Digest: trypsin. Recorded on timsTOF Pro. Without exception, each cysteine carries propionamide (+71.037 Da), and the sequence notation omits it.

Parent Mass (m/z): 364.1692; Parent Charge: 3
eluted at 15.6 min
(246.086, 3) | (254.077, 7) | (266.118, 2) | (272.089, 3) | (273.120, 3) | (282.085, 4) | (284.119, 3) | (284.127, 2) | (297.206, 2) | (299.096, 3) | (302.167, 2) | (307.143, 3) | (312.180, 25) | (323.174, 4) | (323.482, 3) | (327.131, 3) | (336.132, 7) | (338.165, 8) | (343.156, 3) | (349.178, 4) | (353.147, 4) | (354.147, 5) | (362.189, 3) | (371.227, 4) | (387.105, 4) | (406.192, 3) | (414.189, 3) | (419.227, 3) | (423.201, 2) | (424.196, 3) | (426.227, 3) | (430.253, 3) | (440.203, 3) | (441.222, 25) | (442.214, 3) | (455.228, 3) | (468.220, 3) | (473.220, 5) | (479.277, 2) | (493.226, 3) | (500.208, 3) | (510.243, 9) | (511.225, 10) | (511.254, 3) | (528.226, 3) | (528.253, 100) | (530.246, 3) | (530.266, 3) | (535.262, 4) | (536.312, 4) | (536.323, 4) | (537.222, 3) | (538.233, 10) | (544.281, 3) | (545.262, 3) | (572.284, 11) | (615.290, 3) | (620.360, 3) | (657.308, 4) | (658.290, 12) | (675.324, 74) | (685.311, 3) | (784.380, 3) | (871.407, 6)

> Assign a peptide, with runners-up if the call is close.
- DNSVFSEHR [98%]

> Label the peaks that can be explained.
299.10 b3-H2O | 312.18 y2 | 338.17 y5^2 | 424.20 y3-NH3 | 441.22 y3 | 510.24 y4-H2O | 511.23 y4-NH3 | 528.25 y4 | 657.31 y5-H2O | 658.29 y5-NH3 | 675.32 y5

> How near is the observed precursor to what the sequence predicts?
theoretical_mz=364.1686; error=+1.7 ppm.